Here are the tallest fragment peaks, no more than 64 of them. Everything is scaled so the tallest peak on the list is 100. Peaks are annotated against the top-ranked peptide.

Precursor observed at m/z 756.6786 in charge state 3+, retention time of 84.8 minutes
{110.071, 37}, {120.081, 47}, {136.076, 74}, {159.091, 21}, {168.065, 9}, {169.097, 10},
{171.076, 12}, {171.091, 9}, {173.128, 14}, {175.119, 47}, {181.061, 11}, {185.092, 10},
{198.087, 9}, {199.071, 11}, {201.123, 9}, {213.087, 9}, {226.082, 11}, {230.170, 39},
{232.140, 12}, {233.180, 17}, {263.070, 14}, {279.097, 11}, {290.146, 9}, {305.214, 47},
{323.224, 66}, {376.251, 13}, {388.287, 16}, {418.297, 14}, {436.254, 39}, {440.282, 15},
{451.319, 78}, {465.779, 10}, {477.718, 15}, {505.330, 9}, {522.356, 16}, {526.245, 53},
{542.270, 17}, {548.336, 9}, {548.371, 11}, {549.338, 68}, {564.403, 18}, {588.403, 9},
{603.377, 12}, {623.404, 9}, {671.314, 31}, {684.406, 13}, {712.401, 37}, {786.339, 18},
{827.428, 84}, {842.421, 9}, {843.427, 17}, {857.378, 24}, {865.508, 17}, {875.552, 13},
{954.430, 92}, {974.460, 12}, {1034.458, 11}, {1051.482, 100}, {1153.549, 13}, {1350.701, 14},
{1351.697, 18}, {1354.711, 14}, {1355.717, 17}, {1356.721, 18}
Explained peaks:
m/z 120.081: imm F
m/z 136.076: imm Y
m/z 169.097: int PA
m/z 175.119: y1
m/z 232.140: y2
m/z 263.070: int DM[Oxidation]
m/z 279.097: int YD
m/z 305.214: intact tag
m/z 436.254: b1
m/z 477.718: y8^2
m/z 526.245: y9^2
m/z 542.270: y4
m/z 549.338: b2
m/z 671.314: y5
m/z 684.406: a3
m/z 712.401: b3
m/z 786.339: y6
m/z 827.428: b4
m/z 857.378: y7
m/z 954.430: y8
m/z 974.460: b5
m/z 1034.458: y9-NH3
m/z 1051.482: y9
m/z 1153.549: b7-CH4SO
ID: [TMTpro]-MLYDM[Oxidation]ENPPADEYFGR 99%
Theoretical neutral mass: 2267.0199 Da; Matched intensity: 57%; Protein match: Lipoma-preferred partner (LPP, Q93052); Residues: 400-415; Precursor neutral mass: 2267.014 Da

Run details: The sample was obtained from Homo sapiens. Protease for the digest: trypsin. MS2 spectra: HCD, acquired on Orbitrap Exploris 480.